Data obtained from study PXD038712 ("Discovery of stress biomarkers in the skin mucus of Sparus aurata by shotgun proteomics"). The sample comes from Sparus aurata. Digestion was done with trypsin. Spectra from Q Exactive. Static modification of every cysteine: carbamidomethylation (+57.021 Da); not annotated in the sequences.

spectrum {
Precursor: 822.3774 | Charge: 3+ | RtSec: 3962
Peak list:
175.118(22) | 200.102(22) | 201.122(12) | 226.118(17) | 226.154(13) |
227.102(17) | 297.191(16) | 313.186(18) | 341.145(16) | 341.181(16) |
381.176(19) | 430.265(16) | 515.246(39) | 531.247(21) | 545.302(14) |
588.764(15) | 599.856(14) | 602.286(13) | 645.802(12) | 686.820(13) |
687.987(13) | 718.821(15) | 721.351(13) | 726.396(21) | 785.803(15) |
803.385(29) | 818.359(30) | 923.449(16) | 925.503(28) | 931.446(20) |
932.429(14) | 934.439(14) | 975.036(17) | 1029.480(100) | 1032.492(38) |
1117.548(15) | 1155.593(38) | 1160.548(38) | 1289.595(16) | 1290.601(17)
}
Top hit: PKDPGPEPQDVEM(ox)PEEEAANAAK
Estimated confidence: 90%
PTMs: oxidation on M13; Chemical formula: C103H161N27O41S; Theoretical neutral mass: 2464.1064 Da; Precursor mass error: +1.6 ppm; Intensity explained: 54%; Measured neutral mass: 2464.110 Da
Assignments: 201.122 [y2-NH3] | 226.118 [int PQ] | 226.154 [b2] | 227.102 [int PE] | 313.186 [a3] | 341.145 [int PQD] | 341.181 [b3] | 381.176 [int PGPE] | 515.246 [y10²⁺] | 531.247 [b10²⁺] | 545.302 [y6] | 588.764 [y11²⁺] | 718.821 [b13²⁺] | 721.351 [b7] | 803.385 [y8] | 932.429 [y9] | 1029.480 [y10] | 1160.548 [b11] | 1289.595 [b12] | 1290.601 [b12 M+1]